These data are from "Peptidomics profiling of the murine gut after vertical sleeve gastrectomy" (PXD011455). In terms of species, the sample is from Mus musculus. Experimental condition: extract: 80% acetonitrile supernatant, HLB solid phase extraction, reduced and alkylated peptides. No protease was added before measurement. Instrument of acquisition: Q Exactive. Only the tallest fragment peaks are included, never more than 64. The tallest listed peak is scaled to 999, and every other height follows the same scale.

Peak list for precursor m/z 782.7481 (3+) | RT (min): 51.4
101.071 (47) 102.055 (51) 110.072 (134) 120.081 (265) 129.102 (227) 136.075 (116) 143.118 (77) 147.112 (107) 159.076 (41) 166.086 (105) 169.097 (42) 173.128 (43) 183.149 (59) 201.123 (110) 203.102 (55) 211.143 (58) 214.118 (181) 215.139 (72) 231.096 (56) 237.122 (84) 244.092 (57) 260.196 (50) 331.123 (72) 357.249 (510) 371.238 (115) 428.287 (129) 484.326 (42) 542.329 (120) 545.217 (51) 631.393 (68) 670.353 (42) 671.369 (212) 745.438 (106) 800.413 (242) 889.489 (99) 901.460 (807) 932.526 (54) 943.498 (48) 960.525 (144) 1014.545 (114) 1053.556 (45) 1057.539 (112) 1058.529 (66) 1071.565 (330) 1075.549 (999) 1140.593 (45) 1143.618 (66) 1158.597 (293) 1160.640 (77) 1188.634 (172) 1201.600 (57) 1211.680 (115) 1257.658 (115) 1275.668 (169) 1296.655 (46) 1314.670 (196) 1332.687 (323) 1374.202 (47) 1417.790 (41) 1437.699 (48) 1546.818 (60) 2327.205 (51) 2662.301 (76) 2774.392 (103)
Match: ITRIFNSGADLSGITEENAPLK (99%)
PTMs: none | Explained intensity: 82% | Bond coverage: 19 of 21 | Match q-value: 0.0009 | Taxon: Mus musculus | Stretches of unproven order: I1-T2, S7-G8
Peak assignments: 1075.549 (b10); 901.460 (y8); 357.249 (y3); 1071.565 (y10); 1332.687 (b13); 1158.597 (y11); 120.081 (immonium F); 800.413 (y7); 129.102 (y1-H2O); 671.369 (y6); 1314.670 (b13-H2O); 1188.634 (b11); 1275.668 (b12); 960.525 (b9); 428.287 (y4); 542.329 (y5); 1257.658 (b12-H2O); 371.238 (b3); 1014.545 (y9); 1057.539 (b10-H2O); 201.123 (LS internal); 147.112 (y1); 745.438 (b6); 889.489 (b8); 1160.640 (a11); 331.123 (SGAD internal); 215.139 (b2); 631.393 (b5); 1058.529 (b10-NH3); 1546.818 (b15); 183.149 (PL-CO internal); 211.143 (PL internal); 244.092 (EN internal); 231.096 (TE internal); 203.102 (TE-CO internal); 932.526 (a9); 102.055 (immonium E); 260.196 (y2); 943.498 (b9-NH3); 1140.593 (y11-H2O); 1053.556 (y10-H2O); 173.128 (LS-CO internal); 484.326 (b4); 169.097 (AP internal)